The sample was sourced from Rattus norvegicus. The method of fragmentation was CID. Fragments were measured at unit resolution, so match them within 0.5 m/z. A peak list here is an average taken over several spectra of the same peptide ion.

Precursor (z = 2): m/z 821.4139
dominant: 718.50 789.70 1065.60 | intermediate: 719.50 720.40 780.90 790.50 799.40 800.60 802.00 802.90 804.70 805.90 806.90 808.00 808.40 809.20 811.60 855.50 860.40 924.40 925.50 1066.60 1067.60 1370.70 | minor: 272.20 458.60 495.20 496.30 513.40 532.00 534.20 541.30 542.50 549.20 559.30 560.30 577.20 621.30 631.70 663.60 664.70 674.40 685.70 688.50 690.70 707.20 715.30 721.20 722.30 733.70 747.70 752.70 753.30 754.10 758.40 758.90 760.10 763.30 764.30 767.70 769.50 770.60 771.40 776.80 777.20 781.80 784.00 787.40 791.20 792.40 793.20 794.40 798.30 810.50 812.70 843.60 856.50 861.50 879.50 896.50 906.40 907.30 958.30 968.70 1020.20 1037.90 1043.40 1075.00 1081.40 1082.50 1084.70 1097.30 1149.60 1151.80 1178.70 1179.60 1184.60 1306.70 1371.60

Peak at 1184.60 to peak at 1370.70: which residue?
gap=186.10; residue=tryptophan (W); residue mass=186.08

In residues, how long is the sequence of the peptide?
13 residues in total.

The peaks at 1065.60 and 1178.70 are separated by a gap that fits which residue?
The step is 113.10; leucine or isoleucine (L/I) has residue mass 113.08 and matches it.

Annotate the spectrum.
272.20,y2
621.30,y4
718.50,y5
855.50,y6
1065.60,y8
1178.70,y9
674.40,b6
787.40,b7
924.40,b8
1184.60,b10
1370.70,b11
559.30,b5-H2O
560.30,b5-NH3
769.50,b7-H2O
906.40,b8-H2O
896.50,a8
719.50,y5 iso1
856.50,y6 iso1
925.50,b8 iso1
1066.60,y8 iso1
1179.60,y9 iso1
1371.60,b11 iso1

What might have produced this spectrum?
TTNM[Oxidation]LPLHPYWPR (99%)

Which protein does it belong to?
3-beta-hydroxysteroid-Delta(8),Delta(7)-isomerase (Ebp, Q9JJ46), residues 2 to 14.